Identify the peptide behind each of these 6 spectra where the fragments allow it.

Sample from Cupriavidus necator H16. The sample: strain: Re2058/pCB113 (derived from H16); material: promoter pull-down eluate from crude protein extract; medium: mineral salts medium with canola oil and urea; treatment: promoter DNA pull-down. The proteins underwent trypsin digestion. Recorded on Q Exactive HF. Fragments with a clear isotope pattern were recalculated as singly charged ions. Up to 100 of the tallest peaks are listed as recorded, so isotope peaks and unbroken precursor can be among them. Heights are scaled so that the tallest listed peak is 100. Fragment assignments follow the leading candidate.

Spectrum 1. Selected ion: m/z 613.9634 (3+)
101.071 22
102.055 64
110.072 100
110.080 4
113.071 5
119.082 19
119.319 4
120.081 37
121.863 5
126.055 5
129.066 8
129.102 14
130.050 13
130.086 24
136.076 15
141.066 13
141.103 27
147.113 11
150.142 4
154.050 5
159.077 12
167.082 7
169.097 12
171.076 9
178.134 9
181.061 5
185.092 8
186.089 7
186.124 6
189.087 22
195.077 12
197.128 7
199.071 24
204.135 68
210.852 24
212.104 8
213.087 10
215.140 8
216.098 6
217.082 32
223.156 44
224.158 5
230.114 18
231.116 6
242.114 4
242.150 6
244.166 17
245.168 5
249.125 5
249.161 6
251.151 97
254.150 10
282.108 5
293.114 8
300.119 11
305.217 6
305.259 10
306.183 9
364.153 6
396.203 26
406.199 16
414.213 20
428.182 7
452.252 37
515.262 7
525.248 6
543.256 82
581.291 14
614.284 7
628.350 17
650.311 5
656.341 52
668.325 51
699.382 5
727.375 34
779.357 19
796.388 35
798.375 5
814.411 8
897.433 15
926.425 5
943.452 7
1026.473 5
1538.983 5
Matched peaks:
m/z 147.113: y1 +K
m/z 581.291: y4 +E(+57.02)FT
m/z 668.325: y5 +S
m/z 796.388: y6 +Q
m/z 897.433: y7 +T
m/z 1026.473: y8 +E
m/z 251.151: b2 +HL
m/z 414.213: b3 +Y
m/z 543.256: b4 +E
m/z 656.341: b5 +I
m/z 727.375: b6 +A
m/z 814.411: b7 +S
m/z 943.452: b8 +E
m/z 129.102: y1-H2O
m/z 130.086: y1-NH3
m/z 650.311: y5-H2O
m/z 779.357: y6-NH3
m/z 396.203: b3-H2O
m/z 525.248: b4-H2O
m/z 223.156: a2
m/z 515.262: a4
m/z 628.350: a5
m/z 699.382: a6
m/z 141.066: internal AS-H2O
m/z 159.077: internal AS
m/z 189.087: internal SE-CO
m/z 199.071: internal SE-H2O
m/z 212.104: internal TQ-H2O
m/z 216.098: internal QS
m/z 217.082: internal SE
m/z 230.114: internal TQ
m/z 249.125: internal FT
m/z 293.114: internal YE
m/z 406.199: internal LYE
m/z 101.071: imm Q
m/z 102.055: imm E
m/z 110.072: imm H
m/z 120.081: imm F
m/z 136.076: imm Y
m/z 224.158: a2 isotope
m/z 231.116: internal TQ isotope
Match: HLYEIASETQSE(+57.02)FTK [15%]; else HLYEIASETQSEFTK(+57.02) [15%]; else none of these [70%]
Same sequence; the site is what is uncertain.

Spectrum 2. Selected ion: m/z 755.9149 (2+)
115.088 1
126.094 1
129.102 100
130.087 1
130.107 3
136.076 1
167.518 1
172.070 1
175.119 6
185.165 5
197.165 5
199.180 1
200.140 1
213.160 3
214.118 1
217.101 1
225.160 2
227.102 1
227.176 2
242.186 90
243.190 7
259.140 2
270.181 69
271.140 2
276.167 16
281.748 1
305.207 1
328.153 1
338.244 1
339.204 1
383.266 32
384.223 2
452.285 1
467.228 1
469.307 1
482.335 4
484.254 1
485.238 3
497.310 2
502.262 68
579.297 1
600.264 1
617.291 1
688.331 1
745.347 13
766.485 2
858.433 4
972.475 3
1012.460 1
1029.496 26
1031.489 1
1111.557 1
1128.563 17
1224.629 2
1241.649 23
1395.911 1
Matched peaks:
m/z 175.119: y1 +R
m/z 276.167: y2 +T
m/z 502.262: y4 +PE
m/z 617.291: y5 +D
m/z 688.331: y6 +A
m/z 745.347: y7 +G
m/z 858.433: y8 +L
m/z 972.475: y9 +N
m/z 1029.496: y10 +G
m/z 1128.563: y11 +V
m/z 1241.649: y12 +L
m/z 270.181: b2 +(+57.02)-VI
m/z 383.266: b3 +L
m/z 482.335: b4 +V
m/z 766.485: b7 +GNL
m/z 259.140: y2-NH3
m/z 484.254: y4-H2O
m/z 485.238: y4-NH3
m/z 600.264: y5-NH3
m/z 1224.629: y12-NH3
m/z 129.102: a1
m/z 242.186: a2
m/z 172.070: internal GN
m/z 185.165: internal LV-CO
m/z 199.180: internal IL-CO
m/z 213.160: internal LV
m/z 227.102: internal PE
m/z 227.176: internal IL
m/z 271.140: internal VGN
m/z 328.153: internal PET
m/z 384.223: internal LVGN
m/z 130.107: a1 isotope
m/z 243.190: a2 isotope
Match: (+57.02)-VILVGNLGADPETR [70%]; else none of these [30%]

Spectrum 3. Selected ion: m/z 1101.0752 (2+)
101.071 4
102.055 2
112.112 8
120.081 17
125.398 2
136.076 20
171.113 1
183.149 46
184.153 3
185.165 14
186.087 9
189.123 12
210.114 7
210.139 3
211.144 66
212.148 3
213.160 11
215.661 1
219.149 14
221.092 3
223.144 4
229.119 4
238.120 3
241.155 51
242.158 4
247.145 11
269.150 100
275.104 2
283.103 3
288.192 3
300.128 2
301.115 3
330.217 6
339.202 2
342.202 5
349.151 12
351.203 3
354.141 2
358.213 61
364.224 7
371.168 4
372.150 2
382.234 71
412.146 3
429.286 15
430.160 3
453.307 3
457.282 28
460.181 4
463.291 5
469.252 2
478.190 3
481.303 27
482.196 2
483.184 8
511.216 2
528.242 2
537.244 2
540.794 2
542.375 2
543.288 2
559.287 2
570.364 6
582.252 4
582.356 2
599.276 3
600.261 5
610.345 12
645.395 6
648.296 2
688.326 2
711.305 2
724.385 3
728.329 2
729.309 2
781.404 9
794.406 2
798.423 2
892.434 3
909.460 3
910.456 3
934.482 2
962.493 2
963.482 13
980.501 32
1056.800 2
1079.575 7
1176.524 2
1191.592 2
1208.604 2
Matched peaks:
m/z 189.123: y2 +IG
m/z 288.192: y3 +V
m/z 645.395: y6 +PLF
m/z 269.150: b2 +(+26.02)-EI
m/z 382.234: b3 +L
m/z 481.303: b4 +V
m/z 610.345: b5 +E
m/z 724.385: b6 +N
m/z 781.404: b7 +G
m/z 909.460: b8 +Q
m/z 980.501: b9 +A
m/z 1079.575: b10 +V
m/z 1208.604: b11 +E
m/z 171.113: y2-H2O
m/z 364.224: b3-H2O
m/z 463.291: b4-H2O
m/z 892.434: b8-NH3
m/z 962.493: b9-H2O
m/z 963.482: b9-NH3
m/z 1191.592: b11-NH3
m/z 241.155: a2
m/z 453.307: a4
m/z 183.149: internal PL-CO
m/z 185.165: internal LV-CO
m/z 186.087: internal GQ
m/z 211.144: internal PL
m/z 213.160: internal LV
m/z 219.149: internal FV-CO
m/z 221.092: internal YG
m/z 229.119: internal VE
m/z 247.145: internal FV
m/z 283.103: internal ENG-H2O
m/z 300.128: internal NGQ
m/z 301.115: internal ENG
m/z 339.202: internal QPL
m/z 342.202: internal LVE
m/z 349.151: internal YGQ
m/z 358.213: internal PLF
m/z 371.168: internal NGQA
m/z 457.282: internal PLFV
m/z 478.190: internal EYGQ
m/z 570.364: internal PLFVI
m/z 101.071: imm Q
m/z 102.055: imm E
m/z 120.081: imm F
m/z 136.076: imm Y
m/z 184.153: internal PL-CO isotope
m/z 212.148: internal PL isotope
m/z 242.158: a2 isotope
m/z 910.456: b8 isotope
Match: (+26.02)-EILVENGQAVEYGQPLFVIG [90%]
Mass error: -2.6 ppm; Source protein: Biotin carboxyl carrier protein of acetyl-CoA carboxylase (accB, Q0K6X5); Stretches of unproven order: E1-I2, Y12-Q14, P15-F17, I19-G20

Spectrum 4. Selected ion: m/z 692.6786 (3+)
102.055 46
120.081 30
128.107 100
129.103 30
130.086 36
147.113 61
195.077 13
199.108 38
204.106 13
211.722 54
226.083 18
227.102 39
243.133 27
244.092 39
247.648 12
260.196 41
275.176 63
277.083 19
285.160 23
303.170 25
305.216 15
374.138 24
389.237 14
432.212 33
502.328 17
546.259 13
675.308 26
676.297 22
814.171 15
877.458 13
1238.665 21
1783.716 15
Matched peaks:
m/z 147.113: y1 +K
m/z 260.196: y2 +I
m/z 389.237: y3 +E
m/z 502.328: y4 +L
m/z 303.170: b2 +(+42.01)-LF
m/z 432.212: b3 +E
m/z 546.259: b4 +N
m/z 675.308: b5 +E
m/z 129.103: y1-H2O
m/z 130.086: y1-NH3
m/z 1238.665: y11-CH4SO
m/z 285.160: b2-H2O
m/z 128.107: a1
m/z 275.176: a2
m/z 199.108: internal PE-CO
m/z 226.083: internal EN-H2O
m/z 227.102: internal PE
m/z 243.133: internal LE
m/z 244.092: internal EN
m/z 277.083: internal EM(+15.99)
m/z 374.138: internal PEM(+15.99)
m/z 102.055: imm E
m/z 120.081: imm F
Match: (+42.01)-LFENEVPEM(+15.99)EQGLLEIK [90%]
Chemical formula: C92H146N20O32S; Mass error: +0.3 ppm; Source protein: Transcription termination/antitermination protein NusA (nusA, Q0K9B8); Stretches of unproven order: L1-F2, V6-L13

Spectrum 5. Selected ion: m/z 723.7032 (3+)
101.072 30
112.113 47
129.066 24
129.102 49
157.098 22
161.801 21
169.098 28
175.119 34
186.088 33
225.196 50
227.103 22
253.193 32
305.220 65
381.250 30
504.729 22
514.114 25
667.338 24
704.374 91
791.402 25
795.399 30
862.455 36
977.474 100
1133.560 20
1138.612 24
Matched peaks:
m/z 175.119: y1 +R
m/z 704.374: y6
m/z 791.402: y7 +S
m/z 862.455: y8 +A
m/z 977.474: y9 +D
m/z 1133.560: y11 +GV
m/z 253.193: b2 +(+26.02)-LL
m/z 381.250: b3 +Q
m/z 667.338: b6 +DNG
m/z 795.399: b7 +Q
m/z 112.113: a1
m/z 225.196: a2
m/z 129.066: internal GA
m/z 129.102: internal GV-CO
m/z 157.098: internal GV
m/z 186.088: internal GQ
m/z 227.103: internal PE
m/z 101.072: imm Q
Match: (+26.02)-LLQDNGQIGAGVDASPEVFGR [85%]; else none of these [15%]
Mass error: +0.7 ppm; Source protein: Large ribosomal subunit protein uL4 (rplD, Q0K620); Stretches of unproven order: L1-L2, D4-G6, I8-A10, G11-V12, P16-G20

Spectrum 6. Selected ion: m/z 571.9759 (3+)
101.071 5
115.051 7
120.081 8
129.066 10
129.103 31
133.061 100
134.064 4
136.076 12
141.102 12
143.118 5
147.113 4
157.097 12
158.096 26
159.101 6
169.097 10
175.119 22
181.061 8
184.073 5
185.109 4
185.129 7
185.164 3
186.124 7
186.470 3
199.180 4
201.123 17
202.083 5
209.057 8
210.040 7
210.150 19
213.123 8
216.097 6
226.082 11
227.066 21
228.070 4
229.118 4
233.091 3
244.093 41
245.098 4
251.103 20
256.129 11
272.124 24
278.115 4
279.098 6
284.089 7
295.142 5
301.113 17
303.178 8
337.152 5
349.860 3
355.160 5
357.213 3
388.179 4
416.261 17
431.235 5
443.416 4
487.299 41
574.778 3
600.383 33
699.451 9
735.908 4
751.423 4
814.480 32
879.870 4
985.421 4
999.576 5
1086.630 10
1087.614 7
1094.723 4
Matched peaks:
m/z 175.119: y1 +R
m/z 303.178: y2 +Q
m/z 416.261: y3 +L
m/z 487.299: y4 +A
m/z 600.383: y5 +L
m/z 699.451: y6 +V
m/z 814.480: y7 +D
m/z 1086.630: y9 +SK(+57.02)
m/z 244.093: b2 +DQ
m/z 301.113: b3 +G
m/z 226.082: b2-H2O
m/z 227.066: b2-NH3
m/z 284.089: b3-NH3
m/z 216.097: a2
m/z 272.124: internal GVD
m/z 101.071: imm Q
m/z 228.070: b2-NH3 isotope
m/z 245.098: b2 isotope
Match: DQGVDLSK(+57.02)DVLALQR [70%]; else none of these [30%]